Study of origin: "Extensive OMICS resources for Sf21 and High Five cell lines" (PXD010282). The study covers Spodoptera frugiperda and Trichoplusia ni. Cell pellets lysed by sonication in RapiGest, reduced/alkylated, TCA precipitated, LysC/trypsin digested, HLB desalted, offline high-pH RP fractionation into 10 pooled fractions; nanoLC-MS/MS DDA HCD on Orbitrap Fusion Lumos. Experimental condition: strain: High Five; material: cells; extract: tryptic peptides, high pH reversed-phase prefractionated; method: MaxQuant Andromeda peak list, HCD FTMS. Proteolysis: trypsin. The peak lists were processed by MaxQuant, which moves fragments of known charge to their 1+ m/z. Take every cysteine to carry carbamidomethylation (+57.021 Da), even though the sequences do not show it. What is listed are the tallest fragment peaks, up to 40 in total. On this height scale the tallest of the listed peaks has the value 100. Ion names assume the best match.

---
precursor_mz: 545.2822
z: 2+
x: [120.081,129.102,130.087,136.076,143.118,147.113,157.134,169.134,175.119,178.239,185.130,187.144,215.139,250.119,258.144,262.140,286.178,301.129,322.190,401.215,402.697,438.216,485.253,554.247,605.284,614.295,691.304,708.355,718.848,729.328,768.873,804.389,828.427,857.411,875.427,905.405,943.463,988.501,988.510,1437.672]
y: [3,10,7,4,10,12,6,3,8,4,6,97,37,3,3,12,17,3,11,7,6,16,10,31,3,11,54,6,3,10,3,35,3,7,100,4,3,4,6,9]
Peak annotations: {"147.113": "y1 +K", "262.140": "y2 +D", "554.247": "y4 +YE", "691.304": "y5 +H", "804.389": "y6 +L", "402.697": "y6++", "875.427": "y7 +A", "438.216": "y7++", "988.510": "y8 +L", "215.139": "b2 +TL", "286.178": "b3 +A", "828.427": "b7", "129.102": "y1-H2O", "130.087": "y1-NH3", "857.411": "y7-H2O", "187.144": "a2", "157.134": "internal-LA-CO", "185.130": "internal-LA", "301.129": "internal-HY", "322.190": "internal-ALH", "485.253": "internal-ALHY", "136.076": "imm Y"}
Best candidate: TLALHYEDK (secure, 99%)
Modifications: none; Elemental formula: C49H76N12O16; Calculated monoisotopic mass: 1088.5502 Da; Precursor error: -0.3 ppm; Explained intensity: 84%; Bonds covered: 7 of 8; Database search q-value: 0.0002; Protein match: Exportin-2 (LOC113494292, A0A7E5VJ98); Organism: Trichoplusia ni; Observed mass: 1088.550 Da